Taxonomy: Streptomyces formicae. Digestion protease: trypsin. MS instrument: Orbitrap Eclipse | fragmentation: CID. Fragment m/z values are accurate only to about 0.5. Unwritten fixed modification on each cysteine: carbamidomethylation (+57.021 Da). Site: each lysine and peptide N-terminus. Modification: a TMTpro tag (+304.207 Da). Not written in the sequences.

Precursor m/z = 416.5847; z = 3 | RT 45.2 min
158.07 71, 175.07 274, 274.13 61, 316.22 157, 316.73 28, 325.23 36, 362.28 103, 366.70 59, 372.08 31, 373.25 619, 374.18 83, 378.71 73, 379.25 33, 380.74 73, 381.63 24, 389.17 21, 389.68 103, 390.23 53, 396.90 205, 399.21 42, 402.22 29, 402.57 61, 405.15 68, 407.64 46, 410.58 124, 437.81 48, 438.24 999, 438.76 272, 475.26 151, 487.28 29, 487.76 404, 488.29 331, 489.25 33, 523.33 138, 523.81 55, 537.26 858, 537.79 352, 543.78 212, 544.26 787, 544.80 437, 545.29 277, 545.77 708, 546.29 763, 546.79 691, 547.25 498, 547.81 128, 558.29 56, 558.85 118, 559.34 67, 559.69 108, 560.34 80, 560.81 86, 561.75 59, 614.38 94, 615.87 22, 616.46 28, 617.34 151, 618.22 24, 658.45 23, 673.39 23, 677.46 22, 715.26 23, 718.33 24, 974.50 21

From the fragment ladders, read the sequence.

At charge 3+, a precursor m/z of 416.5847 gives a neutral mass of 1246.732 Da.

From a start of water plus a proton (19.018), the y ions read from the C-terminal end:
y1 175.07: +156.05 = R
y2 274.13: +99.06 = V
y3 373.25: +99.12 = V
y4 488.29: +115.04 = D
y5 617.34: +129.05 = E
Last y ion to MH+: 630.40 = maybe Y + Y, after taking off the terminal +304.21

b series from the N-terminal end, starting value H+ (1.007):
b1 362.28: +361.27 = G with the terminal +304.21
b2 475.26: +112.98 = L/I
b? 974.50: +499.24 = a gap, not read here
The gap from the last b ion to the whole peptide (MH+, less water) is 255.23, which corresponds to a gap that could be R + V

Across the two ladders, b 475.26 to the complement of y 617.34: 156.15 = R

The peptide in the match is GLREDVVR, at 1246.732 Da by calculation. The steps do not tell L from I, so the letters chosen there are not shown by the ladders.

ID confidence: 99%
Assigned peaks:
mz,ion
158.07,y1-NH3
175.07,y1
274.13,y2
316.22,b3++
362.28,b1
373.25,y3
374.18,y3 13C
380.74,b4++
410.58,precursor-H2O+++
438.24,b5++
475.26,b2
487.76,b6++
488.29,y4
489.25,y4 13C
537.26,b7++
614.38,b3-NH3
617.34,y5
618.22,y5 13C
974.50,b6